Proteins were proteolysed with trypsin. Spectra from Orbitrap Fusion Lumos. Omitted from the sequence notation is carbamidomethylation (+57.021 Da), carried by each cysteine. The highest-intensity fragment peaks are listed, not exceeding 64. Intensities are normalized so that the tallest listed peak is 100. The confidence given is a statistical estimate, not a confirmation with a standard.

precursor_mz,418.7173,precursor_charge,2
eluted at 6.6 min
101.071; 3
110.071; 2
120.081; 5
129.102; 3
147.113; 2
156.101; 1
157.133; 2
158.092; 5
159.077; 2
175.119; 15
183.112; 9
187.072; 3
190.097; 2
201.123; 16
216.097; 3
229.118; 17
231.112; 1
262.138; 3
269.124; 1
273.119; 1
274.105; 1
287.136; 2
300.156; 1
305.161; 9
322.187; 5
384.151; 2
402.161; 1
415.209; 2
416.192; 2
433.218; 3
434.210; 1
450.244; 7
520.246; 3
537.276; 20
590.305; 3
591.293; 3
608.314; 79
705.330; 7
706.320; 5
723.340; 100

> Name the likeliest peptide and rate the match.
IDASQFR (secure)

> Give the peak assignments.
y1 at 175.119, y2 at 322.187, y3 at 450.244, y4 at 537.276, y5 at 608.314, y6 at 723.340, b2 at 229.118, b3 at 300.156, y1-NH3 at 158.092, y2-NH3 at 305.161, y3-NH3 at 433.218, y4-NH3 at 520.246, y5-H2O at 590.305, y5-NH3 at 591.293, y6-H2O at 705.330, y6-NH3 at 706.320, a2 at 201.123, int(AS) at 159.077, int(DA) at 187.072, int(SQ) at 216.097, int(ASQ-H2O) at 269.124, int(DAS) at 274.105, int(ASQ) at 287.136, int(DASQ) at 402.161, Imm-Q at 101.071, Imm-F at 120.081